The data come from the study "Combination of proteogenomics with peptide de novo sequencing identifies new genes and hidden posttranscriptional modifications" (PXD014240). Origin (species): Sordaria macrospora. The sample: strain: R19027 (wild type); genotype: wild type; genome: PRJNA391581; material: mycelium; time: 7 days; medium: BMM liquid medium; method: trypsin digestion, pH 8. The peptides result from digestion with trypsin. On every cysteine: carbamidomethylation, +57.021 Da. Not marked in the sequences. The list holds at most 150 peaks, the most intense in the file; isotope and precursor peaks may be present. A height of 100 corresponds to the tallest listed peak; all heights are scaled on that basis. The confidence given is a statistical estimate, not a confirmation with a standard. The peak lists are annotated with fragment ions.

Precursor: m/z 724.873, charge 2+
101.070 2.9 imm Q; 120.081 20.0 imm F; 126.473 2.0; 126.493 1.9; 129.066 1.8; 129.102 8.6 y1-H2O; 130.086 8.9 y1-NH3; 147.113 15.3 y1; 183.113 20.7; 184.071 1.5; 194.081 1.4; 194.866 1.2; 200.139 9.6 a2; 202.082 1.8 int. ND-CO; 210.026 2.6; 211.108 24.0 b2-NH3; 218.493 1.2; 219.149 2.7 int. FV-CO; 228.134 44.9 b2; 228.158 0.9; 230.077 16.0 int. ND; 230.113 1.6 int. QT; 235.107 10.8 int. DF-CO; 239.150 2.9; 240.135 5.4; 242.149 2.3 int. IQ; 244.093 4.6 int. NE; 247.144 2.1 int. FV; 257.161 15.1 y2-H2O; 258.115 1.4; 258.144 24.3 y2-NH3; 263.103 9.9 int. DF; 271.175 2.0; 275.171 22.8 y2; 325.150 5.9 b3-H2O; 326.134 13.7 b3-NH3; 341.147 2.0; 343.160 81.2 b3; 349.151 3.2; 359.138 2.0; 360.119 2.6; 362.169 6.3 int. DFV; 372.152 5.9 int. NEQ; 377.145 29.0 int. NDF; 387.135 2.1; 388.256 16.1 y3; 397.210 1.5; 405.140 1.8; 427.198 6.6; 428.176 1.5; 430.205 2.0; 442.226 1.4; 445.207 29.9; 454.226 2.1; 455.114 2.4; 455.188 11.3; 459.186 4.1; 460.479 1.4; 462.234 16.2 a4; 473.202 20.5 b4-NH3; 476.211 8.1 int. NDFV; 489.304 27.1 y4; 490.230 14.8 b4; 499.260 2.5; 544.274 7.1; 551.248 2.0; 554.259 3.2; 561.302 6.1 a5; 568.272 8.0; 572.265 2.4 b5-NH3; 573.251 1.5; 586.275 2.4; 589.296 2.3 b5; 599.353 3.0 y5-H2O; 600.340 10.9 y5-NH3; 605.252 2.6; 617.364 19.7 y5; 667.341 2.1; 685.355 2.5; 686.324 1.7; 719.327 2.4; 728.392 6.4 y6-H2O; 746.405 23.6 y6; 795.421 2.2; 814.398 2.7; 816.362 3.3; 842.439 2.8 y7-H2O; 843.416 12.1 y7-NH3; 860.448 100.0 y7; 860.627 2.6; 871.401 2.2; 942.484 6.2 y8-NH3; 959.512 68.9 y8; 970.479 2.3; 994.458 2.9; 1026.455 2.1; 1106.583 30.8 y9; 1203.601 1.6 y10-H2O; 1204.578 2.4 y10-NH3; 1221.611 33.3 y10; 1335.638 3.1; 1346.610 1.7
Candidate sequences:
1. LNDFVNEQTIQK (very high)
Modified residues: none
Molecular formula: C63H101N17O22
From protein: Armadillo-like helical domain-containing protein (SMACR_08114, A0A8S8ZCU3)
Organism: Sordaria macrospora
Neutral mass: 1447.731 Da